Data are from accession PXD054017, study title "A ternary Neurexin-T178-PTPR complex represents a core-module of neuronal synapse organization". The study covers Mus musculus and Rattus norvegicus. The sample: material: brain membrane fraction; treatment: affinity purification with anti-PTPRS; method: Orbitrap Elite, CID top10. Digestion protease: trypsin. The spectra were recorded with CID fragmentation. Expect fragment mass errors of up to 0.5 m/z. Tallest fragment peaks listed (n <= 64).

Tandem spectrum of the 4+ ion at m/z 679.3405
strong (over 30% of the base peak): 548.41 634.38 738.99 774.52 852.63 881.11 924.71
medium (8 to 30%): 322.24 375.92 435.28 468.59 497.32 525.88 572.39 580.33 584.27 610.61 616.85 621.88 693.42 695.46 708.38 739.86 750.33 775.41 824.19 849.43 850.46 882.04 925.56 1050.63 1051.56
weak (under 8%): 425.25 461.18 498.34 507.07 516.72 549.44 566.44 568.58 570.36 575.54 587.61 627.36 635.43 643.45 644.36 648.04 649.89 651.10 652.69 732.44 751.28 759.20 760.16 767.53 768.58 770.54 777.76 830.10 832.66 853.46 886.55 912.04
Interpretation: EPKDQIGVSGGVASFVC[+71.0371]QATGDPKPR (moderate)
Measured neutral mass: 2713.333 Da
Fragment annotation: 497.32 y4, 498.34 y4 isotope, 572.39 y10^2, 580.33 b5-18, 584.27 b12^2, 616.85 y18^3, 621.88 y11^2, 693.42 b6-18, 695.46 y12^2, 738.99 y13^2, 750.33 b7-18, 768.58 b7, 770.54 y7, 774.52 y14^2, 824.19 y15^2, 849.43 b8-18, 852.63 y16^2, 881.11 y17^2, 924.71 y18^2